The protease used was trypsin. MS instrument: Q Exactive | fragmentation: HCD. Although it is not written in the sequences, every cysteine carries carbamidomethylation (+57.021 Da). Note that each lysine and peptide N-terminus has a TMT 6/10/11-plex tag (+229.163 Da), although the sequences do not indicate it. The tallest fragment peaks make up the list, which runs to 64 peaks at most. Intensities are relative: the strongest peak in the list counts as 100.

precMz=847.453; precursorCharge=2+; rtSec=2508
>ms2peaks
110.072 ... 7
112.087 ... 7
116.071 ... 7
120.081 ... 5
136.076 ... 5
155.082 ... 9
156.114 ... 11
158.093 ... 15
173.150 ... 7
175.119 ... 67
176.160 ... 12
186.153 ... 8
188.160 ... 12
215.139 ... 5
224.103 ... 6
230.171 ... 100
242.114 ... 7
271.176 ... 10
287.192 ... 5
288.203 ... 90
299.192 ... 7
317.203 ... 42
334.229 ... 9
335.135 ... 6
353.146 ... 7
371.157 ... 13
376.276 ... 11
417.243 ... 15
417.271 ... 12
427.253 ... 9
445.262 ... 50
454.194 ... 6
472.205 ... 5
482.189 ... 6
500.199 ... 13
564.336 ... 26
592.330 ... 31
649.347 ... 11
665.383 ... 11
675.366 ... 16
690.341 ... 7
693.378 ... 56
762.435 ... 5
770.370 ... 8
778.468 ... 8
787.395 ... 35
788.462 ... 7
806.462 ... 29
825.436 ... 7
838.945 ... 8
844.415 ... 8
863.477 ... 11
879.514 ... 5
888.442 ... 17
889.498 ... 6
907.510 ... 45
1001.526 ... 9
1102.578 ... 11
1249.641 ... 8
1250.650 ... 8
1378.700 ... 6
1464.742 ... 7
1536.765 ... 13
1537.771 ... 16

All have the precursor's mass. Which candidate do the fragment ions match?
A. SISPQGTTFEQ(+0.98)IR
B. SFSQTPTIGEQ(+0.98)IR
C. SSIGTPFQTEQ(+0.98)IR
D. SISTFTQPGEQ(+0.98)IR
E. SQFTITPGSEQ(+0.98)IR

E. Matching the b and y ions to the spectrum gives 4 for A, 4 for B, 4 for C, 4 for D and 15 for E.

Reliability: confident, 99%
Explained peaks: 112.087 -> Imm-R-NH3; 120.081 -> Imm-F; 155.082 -> int(PG); 158.093 -> y1-NH3; 175.119 -> y1; 215.139 -> int(TI); 224.103 -> int(PGS-H2O); 230.171 -> whole tag; 242.114 -> int(PGS); 271.176 -> y2-NH3; 288.203 -> y2; 317.203 -> b1; 371.157 -> int(PGSE); 417.243 -> y3; 417.271 -> a2; 427.253 -> b2-H2O; 445.262 -> b2; 500.199 -> int(PGSEQ(+0.98)); 564.336 -> a3; 592.330 -> b3; 665.383 -> a4; 675.366 -> b4-H2O; 690.341 -> y6; 693.378 -> b4; 770.370 -> y7-NH3; 778.468 -> a5; 787.395 -> y7; 806.462 -> b5; 838.945 -> precursor-NH3++; 879.514 -> a6; 888.442 -> y8; 889.498 -> b6-H2O; 907.510 -> b6; 1001.526 -> y9; 1102.578 -> y10; 1249.641 -> y11; 1250.650 -> y11 isotope